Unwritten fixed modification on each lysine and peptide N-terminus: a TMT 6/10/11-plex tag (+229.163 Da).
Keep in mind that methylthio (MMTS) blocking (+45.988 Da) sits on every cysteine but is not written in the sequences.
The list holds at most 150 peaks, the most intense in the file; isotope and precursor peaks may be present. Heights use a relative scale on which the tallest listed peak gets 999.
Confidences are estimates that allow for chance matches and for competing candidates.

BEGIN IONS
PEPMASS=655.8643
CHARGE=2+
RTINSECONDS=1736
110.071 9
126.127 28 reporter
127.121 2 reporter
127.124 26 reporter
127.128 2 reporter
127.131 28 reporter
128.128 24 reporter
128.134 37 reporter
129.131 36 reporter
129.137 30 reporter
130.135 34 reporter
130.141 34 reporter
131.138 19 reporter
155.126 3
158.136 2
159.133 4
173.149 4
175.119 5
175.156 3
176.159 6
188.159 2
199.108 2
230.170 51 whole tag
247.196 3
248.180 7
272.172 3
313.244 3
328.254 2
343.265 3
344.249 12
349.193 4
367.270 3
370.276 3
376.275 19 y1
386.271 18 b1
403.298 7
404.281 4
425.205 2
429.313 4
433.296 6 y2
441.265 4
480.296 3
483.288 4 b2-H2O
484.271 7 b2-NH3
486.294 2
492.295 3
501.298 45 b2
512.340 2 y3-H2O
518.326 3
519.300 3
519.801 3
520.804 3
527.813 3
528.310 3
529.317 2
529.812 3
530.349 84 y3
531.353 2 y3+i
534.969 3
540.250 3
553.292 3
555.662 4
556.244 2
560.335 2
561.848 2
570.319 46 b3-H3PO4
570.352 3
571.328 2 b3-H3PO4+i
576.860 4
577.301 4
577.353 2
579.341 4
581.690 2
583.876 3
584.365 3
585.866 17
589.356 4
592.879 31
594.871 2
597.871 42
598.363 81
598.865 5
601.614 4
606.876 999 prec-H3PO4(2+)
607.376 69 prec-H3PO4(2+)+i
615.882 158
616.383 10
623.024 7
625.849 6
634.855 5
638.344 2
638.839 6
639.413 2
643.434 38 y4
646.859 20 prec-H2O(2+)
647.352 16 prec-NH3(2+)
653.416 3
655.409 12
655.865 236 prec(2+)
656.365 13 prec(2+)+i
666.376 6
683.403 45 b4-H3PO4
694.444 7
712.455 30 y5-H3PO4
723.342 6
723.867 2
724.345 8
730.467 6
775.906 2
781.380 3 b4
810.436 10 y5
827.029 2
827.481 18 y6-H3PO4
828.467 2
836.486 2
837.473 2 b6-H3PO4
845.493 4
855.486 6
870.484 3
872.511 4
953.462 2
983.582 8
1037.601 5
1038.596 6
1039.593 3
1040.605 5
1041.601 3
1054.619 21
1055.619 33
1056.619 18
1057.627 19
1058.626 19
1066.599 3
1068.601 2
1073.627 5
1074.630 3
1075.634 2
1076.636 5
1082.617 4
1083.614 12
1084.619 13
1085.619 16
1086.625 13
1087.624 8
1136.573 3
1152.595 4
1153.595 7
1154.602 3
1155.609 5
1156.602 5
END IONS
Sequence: RDS(+79.97)LPGK, very strong
Modifications: phosphorylation on S3
Calculated mass: 1309.7161 Da
Precursor error: -1.6 ppm
Matched intensity: 70%
Bonds covered: 6 of 6
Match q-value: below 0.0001
Precursor neutral mass: 1309.714 Da
Order taken from the database: none

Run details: Sample source (organism): Mus musculus. Experimental condition: strain: C57BL/6J; material: quadriceps muscle; extract: TiO2 phosphopeptide enrichment (acetyl-lysine flow-through); sex: female; mixed groups: young, aged, aged + Corylin, pooled reference. The proteins had been digested by trypsin. For these measurements the instrument was Orbitrap Fusion Lumos.